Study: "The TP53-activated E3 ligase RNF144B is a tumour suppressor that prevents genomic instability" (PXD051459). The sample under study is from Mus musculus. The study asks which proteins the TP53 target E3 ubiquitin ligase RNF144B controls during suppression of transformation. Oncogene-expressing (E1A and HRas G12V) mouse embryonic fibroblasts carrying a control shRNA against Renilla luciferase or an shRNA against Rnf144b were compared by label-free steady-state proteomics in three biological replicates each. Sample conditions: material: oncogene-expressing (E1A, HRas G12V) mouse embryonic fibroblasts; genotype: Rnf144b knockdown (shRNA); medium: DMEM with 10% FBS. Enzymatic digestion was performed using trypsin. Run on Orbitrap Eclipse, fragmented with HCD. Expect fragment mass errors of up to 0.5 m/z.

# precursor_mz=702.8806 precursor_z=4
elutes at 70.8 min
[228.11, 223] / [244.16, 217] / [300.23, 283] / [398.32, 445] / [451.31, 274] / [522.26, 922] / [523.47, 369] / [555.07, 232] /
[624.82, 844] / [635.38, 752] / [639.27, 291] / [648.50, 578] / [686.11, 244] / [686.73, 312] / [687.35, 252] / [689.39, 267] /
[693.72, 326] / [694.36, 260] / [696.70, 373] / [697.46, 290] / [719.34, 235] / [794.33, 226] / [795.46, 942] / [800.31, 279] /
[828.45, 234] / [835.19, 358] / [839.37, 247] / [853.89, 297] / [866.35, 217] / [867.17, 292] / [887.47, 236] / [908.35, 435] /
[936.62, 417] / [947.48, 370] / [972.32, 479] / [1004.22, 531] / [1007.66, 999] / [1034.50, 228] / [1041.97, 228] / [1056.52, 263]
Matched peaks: 451.31: y3, 522.26: y4, 635.38: y5, 795.46: y6, 398.32: y6²⁺, 866.35: y7, 719.34: y13²⁺, 867.17: y23³⁺, 686.73: b12²⁺, 936.62: b17²⁺, 624.82: b17³⁺, 972.32: b18²⁺, 648.50: b18³⁺, 1007.66: b19²⁺, 1034.50: y9-H2O
Proposed sequence: PIHTIILNPHVHLVGDDAAC[+57.0215]IAYIR
Chance of being right: 90%
Modified residues: carbamidomethylation on C20
Elemental formula: C127H202N36O34S
Precursor error: +1.0 ppm
Cleavages seen: 8 of 24
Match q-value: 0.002